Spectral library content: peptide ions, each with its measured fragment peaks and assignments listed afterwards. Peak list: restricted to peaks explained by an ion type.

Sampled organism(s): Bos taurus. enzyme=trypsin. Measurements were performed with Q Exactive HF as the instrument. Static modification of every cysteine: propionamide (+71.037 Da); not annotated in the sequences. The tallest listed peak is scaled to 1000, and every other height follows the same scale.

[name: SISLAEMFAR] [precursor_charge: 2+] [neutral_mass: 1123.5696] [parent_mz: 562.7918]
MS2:
84.045(189) immonium E-H2O
86.097(990) immonium L/I
102.055(178) immonium E
120.081(317) immonium F
173.128(1000) a2
175.119(160) y1
185.128(51) internal LA
201.123(375) b2
246.154(58) y2
270.144(126) b3-H2O
288.155(110) b3
524.262(88) y4
653.303(183) y5
724.345(313) y6
837.425(94) y7
924.458(413) y8
Confidence: almost certain, 99%

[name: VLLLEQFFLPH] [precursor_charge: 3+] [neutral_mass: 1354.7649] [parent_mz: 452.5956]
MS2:
101.072(115) immonium Q
102.055(133) immonium E
110.072(126) immonium H
120.081(1000) immonium F
156.077(459) y1
185.165(336) a2
199.181(283) internal LL-CO
213.160(412) b2
227.176(145) internal LL
235.120(425) y2-H2O
253.130(989) y2
326.243(237) b3
366.213(136) y3
513.284(139) y4
568.375(64) b5
Confidence: almost certain, 99%

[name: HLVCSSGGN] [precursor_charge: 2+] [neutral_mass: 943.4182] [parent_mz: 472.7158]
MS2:
72.081(222) immonium V
86.097(464) immonium L/I
87.056(252) immonium N
110.071(226) immonium H
133.061(1000) y1
173.055(217) y2-NH3
190.081(209) y2
223.154(83) a2
247.103(126) y3
251.151(310) b2
332.205(151) b3-H2O
350.217(200) b3
463.714(75) precursor-H2O^2+
524.265(78) b4
611.307(70) b5
Confidence: almost certain, 99%

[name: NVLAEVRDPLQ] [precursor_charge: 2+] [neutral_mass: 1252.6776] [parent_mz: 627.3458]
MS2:
101.071(112) immonium Q
130.050(135) y1-NH3
147.077(328) y1
185.127(99) internal LA
186.123(1000) a2
214.119(827) b2
327.201(185) b3
727.407(318) y6
856.445(151) y7
927.486(468) y8
1040.572(583) y9
Confidence: almost certain, 99%

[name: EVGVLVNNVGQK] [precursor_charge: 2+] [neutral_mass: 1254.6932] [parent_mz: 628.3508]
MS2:
101.071(196) immonium Q
102.055(220) a1
129.102(771) y1-H2O
130.086(193) y1-NH3
147.113(505) y1
201.123(1000) a2
211.107(178) b2-H2O
229.118(185) b2
258.144(186) a3
286.140(294) b3
328.163(153) internal VNN
332.191(386) y3
367.197(583) b4-H2O
545.300(199) y5
659.346(516) y6
758.415(690) y7
871.493(972) y8
1027.588(395) y10
Confidence: almost certain, 99%